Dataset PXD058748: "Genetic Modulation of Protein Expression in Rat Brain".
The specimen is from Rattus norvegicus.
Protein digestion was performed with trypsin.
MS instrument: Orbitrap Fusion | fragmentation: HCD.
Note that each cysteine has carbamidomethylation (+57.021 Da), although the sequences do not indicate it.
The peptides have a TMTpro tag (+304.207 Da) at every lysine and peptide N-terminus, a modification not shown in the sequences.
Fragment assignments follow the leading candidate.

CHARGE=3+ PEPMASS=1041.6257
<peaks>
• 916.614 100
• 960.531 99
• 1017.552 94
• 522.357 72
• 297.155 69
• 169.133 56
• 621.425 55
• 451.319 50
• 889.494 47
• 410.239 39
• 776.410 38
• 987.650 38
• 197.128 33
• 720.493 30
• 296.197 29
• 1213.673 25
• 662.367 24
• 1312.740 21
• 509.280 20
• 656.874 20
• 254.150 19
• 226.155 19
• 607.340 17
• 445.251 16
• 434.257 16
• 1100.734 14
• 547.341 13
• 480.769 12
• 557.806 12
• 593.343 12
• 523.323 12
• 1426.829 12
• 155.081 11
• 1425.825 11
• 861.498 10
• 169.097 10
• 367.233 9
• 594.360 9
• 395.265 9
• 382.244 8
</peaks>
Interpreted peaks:
| m/z | ion |
|---|---|
| 916.614 | y6+ |
| 960.531 | b6+ |
| 1017.552 | b7+ |
| 522.357 | y2+ |
| 297.155 | int. PAQ |
| 169.133 | int. PV-CO |
| 621.425 | y3+ |
| 451.319 | y1+ |
| 889.494 | b5+ |
| 410.239 | int. PAQL |
| 776.410 | b4+ |
| 987.650 | y7+ |
| 197.128 | int. PV |
| 720.493 | y4+ |
| 296.197 | int. PVV |
| 1213.673 | b9+ |
| 662.367 | b3+ |
| 1312.740 | b10+ |
| 254.150 | int. GPV |
| 434.257 | b1+ |
| 1100.734 | y8+ |
| 547.341 | b2+ |
| 523.323 | int. PAQLI |
| 1426.829 | b11+ isotope |
| 155.081 | int. GP |
| 1425.825 | b11+ |
| 861.498 | a5+ |
| 169.097 | int. PA |
| 367.233 | int. APVV |
| 594.360 | int. PAQLIA |
| 395.265 | int. LIAP |
Possible sequences:
1. EIDNLAGPVVLSTPAQLIAPVVVAK 0.99
PTMs: only the fixed ones; Chemical formula: C131[13C]14H246N30[15N]4O40; Calculated mass: 3121.8612 Da; Matched intensity: 89%; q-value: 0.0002; Source protein: Neurobeachin (Nbea, A0A8I6AP41); Organism: Rattus norvegicus; Measured neutral mass: 3121.855 Da